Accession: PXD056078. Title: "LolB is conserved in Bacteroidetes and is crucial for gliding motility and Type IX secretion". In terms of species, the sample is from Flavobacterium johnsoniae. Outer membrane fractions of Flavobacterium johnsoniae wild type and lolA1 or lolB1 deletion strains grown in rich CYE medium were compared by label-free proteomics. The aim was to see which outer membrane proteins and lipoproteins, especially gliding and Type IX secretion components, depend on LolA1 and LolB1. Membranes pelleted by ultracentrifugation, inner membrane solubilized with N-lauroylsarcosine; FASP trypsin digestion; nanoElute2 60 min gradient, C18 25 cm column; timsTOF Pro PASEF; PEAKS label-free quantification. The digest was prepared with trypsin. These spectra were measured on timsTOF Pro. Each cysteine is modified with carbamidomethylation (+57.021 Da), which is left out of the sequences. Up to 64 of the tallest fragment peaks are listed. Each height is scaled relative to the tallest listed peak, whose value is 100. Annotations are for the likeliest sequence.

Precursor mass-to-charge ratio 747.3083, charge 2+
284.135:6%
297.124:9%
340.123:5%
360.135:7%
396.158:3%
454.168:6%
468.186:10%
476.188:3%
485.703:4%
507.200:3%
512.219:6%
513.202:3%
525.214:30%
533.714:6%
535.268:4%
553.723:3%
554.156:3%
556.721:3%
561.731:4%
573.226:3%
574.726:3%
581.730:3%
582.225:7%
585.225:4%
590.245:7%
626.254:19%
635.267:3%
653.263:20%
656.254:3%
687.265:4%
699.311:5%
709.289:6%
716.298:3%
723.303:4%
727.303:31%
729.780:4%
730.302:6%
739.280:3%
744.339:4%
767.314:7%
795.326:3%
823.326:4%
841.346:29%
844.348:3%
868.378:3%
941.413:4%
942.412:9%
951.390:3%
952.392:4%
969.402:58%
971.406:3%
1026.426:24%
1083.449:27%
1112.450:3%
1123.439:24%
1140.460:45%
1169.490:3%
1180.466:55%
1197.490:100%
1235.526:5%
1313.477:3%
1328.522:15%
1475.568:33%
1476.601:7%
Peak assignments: 297.12 y2, 468.19 y5, 525.21 y6, 767.31 y8, 626.25 b5, 727.30 b6, 841.35 b7, 969.40 b8, 1026.43 b9, 1083.45 b10, 1140.46 b11, 1197.49 b12, 1328.52 b13, 709.29 b6-H2O, 823.33 b7-H2O, 951.39 b8-H2O, 533.71 b10-NH3^2, 1123.44 b11-NH3, 561.73 b11-H2O^2, 1180.47 b12-NH3, 590.25 b12-H2O^2, 656.25 b13-NH3^2, 699.31 a6, 941.41 a8, 1169.49 a12
Sequence: (pyro)-QREDNTNQGGGGMF
Probability: 0.99
Next best: none
PTMs: cyclisation to pyroglutamate on the N-terminus
Theoretical neutral mass: 1492.6001 Da
Precursor mass error: +1.3 ppm
Bond coverage: 9 of 13
Protein match: Outer membrane receptor for ferrienterochelin and colicins (SAMN05444388_103236, A0A1M5KW87)
Taxon: Flavobacterium johnsoniae
Observed mass: 1492.602 Da